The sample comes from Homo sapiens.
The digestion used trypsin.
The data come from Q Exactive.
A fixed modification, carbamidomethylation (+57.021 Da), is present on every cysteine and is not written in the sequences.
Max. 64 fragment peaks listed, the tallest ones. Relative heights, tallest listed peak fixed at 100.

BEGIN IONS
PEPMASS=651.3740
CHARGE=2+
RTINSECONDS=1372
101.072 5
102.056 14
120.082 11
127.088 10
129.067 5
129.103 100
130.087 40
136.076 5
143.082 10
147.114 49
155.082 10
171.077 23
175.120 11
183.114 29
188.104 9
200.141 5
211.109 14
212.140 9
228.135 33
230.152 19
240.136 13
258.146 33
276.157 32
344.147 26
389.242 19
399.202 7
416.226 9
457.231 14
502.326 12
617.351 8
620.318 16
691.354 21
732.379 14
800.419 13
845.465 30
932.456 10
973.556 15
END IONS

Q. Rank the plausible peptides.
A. LNTKLDDILEK, 0.99

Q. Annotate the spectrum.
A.
129.103,y1-H2O
147.114,y1
130.087,y1-NH3
228.135,b2
258.146,y2-H2O
276.157,y2
845.465,y7
344.147,internal LDD
389.242,y3
230.152,internal TK
973.556,y8
732.379,y6
457.231,internal LDDI
211.109,b2-NH3
102.056,immonium E
800.419,b7
502.326,y4
212.140,internal TK-H2O
617.351,y5
200.141,a2

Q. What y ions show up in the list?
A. y1, y2, y3, y4, y5, y6, y7 and y8.

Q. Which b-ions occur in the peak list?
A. b2 and b7.

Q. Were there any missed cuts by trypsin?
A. The sequence shows 1: after K4.